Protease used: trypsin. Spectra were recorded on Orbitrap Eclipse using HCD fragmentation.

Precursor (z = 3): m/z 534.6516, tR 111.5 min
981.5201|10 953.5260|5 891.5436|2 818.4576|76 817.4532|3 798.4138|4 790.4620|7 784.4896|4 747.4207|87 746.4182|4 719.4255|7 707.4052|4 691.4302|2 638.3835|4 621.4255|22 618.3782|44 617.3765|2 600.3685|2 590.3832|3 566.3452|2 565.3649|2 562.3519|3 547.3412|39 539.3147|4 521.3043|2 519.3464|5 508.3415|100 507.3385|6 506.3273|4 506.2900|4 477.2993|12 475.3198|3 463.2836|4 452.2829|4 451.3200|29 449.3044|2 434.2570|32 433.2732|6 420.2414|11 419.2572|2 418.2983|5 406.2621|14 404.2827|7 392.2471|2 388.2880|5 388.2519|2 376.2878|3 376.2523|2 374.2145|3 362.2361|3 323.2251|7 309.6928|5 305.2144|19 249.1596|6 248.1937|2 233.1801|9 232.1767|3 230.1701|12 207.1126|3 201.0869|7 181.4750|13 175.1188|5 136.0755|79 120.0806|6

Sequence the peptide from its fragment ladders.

In neutral form, the 3+ precursor at m/z 534.6516 has a mass of 1600.933 Da.

y series, read from the C-terminus, beginning at water plus a proton (19.018):
y1 451.3200: +432.3022 = K(+304.21)
y2 508.3415: +57.0215 = G
y3 621.4255: +113.0840 = L/I
y4 784.4896: +163.0641 = Y
From the final y ion to the full peptide (MH+): 817.45 = a gap (residues unknown)

Here is the b series, read from the N-terminus and starting from a proton (1.007):
b1 434.2570: +433.2497 = E with the terminal +304.21
b2 547.3412: +113.0842 = L/I
b3 618.3782: +71.0370 = A
b4 747.4207: +129.0425 = E
b5 818.4576: +71.0369 = A
b6 981.5201: +163.0625 = Y
Gap between the last b ion and the whole peptide (MH+, less water): 602.41 = a gap (residues unknown)

Assigned peptide [+304.2071]-EIAEAYLGK[+304.2071], theoretical mass 1600.932 Da. These steps cannot tell L from I.

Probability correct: 99%
Explained peaks:
| m/z | ion |
|---|---|
| 508.3415 | y2 |
| 747.4207 | b4 |
| 136.0755 | imm(Y) |
| 818.4576 | b5 |
| 618.3782 | b3 |
| 547.3412 | b2 |
| 434.2570 | b1 |
| 451.3200 | y1 |
| 621.4255 | y3 |
| 305.2144 | whole tag |
| 406.2621 | a1 |
| 981.5201 | b6 |
| 719.4255 | a4 |
| 790.4620 | a5 |
| 201.0869 | internal-AE |
| 953.5260 | a6 |
| 519.3464 | a2 |
| 784.4896 | y4 |
| 590.3832 | a3 |
| 600.3685 | b3-H2O |